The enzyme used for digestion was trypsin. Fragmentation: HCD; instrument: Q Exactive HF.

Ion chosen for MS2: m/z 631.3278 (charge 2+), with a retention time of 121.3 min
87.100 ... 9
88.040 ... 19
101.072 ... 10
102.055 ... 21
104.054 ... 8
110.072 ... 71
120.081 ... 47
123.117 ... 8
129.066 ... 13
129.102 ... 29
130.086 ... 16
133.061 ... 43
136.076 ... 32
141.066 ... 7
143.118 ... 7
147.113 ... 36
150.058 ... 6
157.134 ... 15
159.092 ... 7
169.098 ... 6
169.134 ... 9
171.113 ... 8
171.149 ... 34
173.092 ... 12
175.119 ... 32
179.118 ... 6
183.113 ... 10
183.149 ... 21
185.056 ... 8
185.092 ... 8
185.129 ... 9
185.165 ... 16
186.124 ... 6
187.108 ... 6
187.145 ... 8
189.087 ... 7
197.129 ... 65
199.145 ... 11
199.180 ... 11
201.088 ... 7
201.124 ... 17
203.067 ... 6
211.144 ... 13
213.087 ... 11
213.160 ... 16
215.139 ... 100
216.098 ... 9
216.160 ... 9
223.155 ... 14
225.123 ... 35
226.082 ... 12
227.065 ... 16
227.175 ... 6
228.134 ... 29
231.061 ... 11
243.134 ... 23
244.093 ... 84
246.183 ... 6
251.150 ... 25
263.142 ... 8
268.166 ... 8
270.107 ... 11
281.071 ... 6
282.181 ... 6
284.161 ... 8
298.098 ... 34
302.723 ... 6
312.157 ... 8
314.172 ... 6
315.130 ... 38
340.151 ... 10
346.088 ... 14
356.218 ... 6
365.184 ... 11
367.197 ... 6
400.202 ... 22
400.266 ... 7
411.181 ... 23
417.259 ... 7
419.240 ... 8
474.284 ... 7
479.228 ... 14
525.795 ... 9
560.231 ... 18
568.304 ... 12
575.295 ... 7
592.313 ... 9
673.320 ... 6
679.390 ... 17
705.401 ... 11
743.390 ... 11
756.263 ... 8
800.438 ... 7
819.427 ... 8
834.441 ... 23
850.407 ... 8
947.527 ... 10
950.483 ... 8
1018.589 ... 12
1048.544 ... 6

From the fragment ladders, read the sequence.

Precursor m/z = 631.3278, charge = 2+, neutral mass = 1260.641 Da.

y ions read from the C-terminal end; the starting point is water plus a proton (19.018):
y1 147.113: +128.095 = K
y3 365.184: +218.071 = tentatively A + M(+15.99), or M + S, order unknown
y4 479.228: +114.044 = N
y5 592.313: +113.085 = L/I
y6 705.401: +113.088 = L/I
y7 834.441: +129.040 = E
y8 947.527: +113.086 = L/I
Gap between the last y ion and the whole peptide (MH+): 314.12 = tentatively Q + W, order unknown

b series, reading in from the N-terminus, initial value a proton (1.007):
b2 244.093: +243.086 = tentatively D + Q, or E + N, or G + W, order unknown
b3 315.130: +71.037 = A

Result: <gap 243.086>ALELLN<gap 218.071>K, incomplete where a mass is shown. Leu and Ile weigh the same, so both are written L.

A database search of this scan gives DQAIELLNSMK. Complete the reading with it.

DQ weighs 243.086, for the gap of 243.086.
SM weighs 218.073, for the gap of 218.071.
The whole peptide comes to 1260.638 Da, against 1260.641 measured.

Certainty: 99%
Identified fragments: 88.04 a1; 101.07 Q immonium; 102.06 E immonium; 104.05 M immonium; 129.10 y1-H2O; 130.09 y1-NH3; 147.11 y1; 216.10 a2; 226.08 b2-H2O; 227.07 b2-NH3; 244.09 b2; 314.17 AIE internal; 315.13 b3; 356.22 IEL internal; 365.18 y3; 479.23 y4; 592.31 y5; 705.40 y6; 834.44 y7; 947.53 y8